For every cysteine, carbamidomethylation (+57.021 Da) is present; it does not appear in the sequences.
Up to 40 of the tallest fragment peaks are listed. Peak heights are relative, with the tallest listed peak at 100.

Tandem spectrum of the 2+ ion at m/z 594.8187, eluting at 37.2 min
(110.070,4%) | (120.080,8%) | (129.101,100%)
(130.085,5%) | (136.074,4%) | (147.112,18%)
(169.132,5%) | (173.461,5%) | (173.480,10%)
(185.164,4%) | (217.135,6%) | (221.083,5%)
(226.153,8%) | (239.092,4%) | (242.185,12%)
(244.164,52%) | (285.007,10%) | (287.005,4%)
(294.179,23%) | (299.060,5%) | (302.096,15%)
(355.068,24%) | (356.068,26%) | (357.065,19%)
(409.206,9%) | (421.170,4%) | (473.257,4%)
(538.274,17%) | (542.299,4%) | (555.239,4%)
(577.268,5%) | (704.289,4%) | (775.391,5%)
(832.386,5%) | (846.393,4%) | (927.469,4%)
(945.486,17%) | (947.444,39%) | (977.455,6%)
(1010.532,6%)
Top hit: LKGDVDMSVPK - 99%
PTMs: none
Elemental formula: C51H89N13O17S
Matched intensity: 51%
Fragment annotation: 129.101 = y1-H2O+, 130.085 = y1-NH3+, 147.112 = y1+, 226.153 = y2-H2O+, 242.185 = b2+, 244.164 = y2+, 538.274 = y10++, 775.391 = y7+, 846.393 = b8+, 947.444 = y9+

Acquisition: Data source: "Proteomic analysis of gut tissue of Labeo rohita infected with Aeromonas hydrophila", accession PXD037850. Organism of origin: Labeo rohita. Sample details: material: intestine tissue; treatment: vehicle (PBS injection); time: 48 hours post infection. Proteins were proteolysed with trypsin. Tandem mass spectra were obtained on Orbitrap Fusion by means of HCD fragmentation.